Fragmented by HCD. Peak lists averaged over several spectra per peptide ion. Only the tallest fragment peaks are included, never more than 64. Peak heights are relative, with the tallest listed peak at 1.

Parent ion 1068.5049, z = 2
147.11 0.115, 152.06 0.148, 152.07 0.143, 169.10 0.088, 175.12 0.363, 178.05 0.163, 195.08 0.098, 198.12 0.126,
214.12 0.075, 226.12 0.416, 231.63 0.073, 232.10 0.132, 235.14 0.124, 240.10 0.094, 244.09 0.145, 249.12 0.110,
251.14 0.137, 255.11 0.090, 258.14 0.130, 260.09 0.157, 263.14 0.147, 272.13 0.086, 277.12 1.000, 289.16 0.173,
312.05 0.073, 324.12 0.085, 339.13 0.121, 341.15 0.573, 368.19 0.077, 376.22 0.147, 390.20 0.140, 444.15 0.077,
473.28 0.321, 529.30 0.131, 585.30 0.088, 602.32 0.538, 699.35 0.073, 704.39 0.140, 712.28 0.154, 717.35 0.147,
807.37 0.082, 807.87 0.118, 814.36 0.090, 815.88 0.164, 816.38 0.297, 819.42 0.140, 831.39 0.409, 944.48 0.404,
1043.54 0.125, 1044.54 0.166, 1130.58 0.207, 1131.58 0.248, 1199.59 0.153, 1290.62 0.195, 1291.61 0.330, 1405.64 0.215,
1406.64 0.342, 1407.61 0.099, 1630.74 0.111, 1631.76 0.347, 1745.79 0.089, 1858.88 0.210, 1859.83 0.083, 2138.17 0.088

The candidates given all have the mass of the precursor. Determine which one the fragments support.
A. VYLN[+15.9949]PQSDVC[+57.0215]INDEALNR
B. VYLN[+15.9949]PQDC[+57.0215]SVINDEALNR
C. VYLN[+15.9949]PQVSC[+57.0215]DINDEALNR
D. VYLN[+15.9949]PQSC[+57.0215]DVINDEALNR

B

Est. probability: 0.99
Annotated peaks: [(175.12, "y1"), (235.14, "a2"), (263.14, "b2"), (272.13, "y2-NH3"), (289.16, "y2"), (341.15, "internal-PQD"), (376.22, "b3"), (473.28, "y4"), (585.30, "b5-H2O"), (602.32, "y5"), (699.35, "y6-H2O"), (717.35, "y6"), (807.37, "y14-NH3(2+)"), (807.87, "y14-NH3(2+) 13C"), (814.36, "y7-NH3"), (815.88, "y14(2+)"), (816.38, "y14(2+) 13C"), (831.39, "y7"), (944.48, "y8"), (1043.54, "y9"), (1130.58, "y10"), (1131.58, "y10 13C"), (1290.62, "y11"), (1405.64, "y12"), (1406.64, "y12 13C"), (1630.74, "y14")]